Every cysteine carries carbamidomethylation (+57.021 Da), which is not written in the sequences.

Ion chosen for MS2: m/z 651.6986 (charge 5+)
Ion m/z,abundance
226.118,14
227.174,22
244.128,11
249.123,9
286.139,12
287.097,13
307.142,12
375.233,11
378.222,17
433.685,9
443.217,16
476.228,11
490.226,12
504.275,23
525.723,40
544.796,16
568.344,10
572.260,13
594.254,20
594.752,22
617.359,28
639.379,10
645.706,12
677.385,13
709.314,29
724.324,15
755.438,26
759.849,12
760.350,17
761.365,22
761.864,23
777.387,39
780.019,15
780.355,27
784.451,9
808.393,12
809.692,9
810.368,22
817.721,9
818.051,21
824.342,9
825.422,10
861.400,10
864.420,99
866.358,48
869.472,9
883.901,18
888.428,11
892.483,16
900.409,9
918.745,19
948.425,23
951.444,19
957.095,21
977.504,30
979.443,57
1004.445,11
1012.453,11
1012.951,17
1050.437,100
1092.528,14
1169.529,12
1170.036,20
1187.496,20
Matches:
#1 VADTNGDMIADKQEFTAFLHPEDHEHMR (prob. 0.99)
Modified residues: none; Elemental formula: C139H208N40O47S2; Theoretical neutral mass: 3253.4557 Da; Precursor error: +0.3 ppm; Intensity explained: 43%; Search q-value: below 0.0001; Organism: Sparus aurata; Order not fixed by the main ion series: V1-D3, T4-N5, G6-D7, A10-K12, F18-L19, P21-E22, H26-R28
Assigned peaks: b3 = 286.14 | NGD internal = 287.10 | y3 = 443.22 | y8++ = 525.72 | y4 = 572.26 | y9++ = 594.25 | y9++ iso1 = 594.75 | y5 = 709.31 | y11++ = 724.32 | y12++ = 759.85 | y12++ iso1 = 760.35 | y19+++ = 780.02 | y19+++ iso1 = 780.36 | y13++ = 810.37 | y20+++ = 817.72 | y20+++ iso1 = 818.05 | y6 = 824.34 | y21+++ = 861.40 | y14++ = 883.90 | y23+++ = 918.75 | y15++ = 948.43 | y16++ = 1012.45 | y16++ iso1 = 1012.95 | y8 = 1050.44 | y19++ = 1169.53 | y19++ iso1 = 1170.04 | y9 = 1187.50

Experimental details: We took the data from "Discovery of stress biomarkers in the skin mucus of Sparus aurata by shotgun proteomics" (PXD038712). The sample was prepared from Sparus aurata. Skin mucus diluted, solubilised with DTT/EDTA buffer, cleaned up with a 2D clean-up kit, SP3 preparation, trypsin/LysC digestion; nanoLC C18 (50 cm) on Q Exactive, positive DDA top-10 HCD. Recorded for this sample: material: skin mucus; treatment: hypoxia. For digestion, trypsin was used. Data were collected on Q Exactive.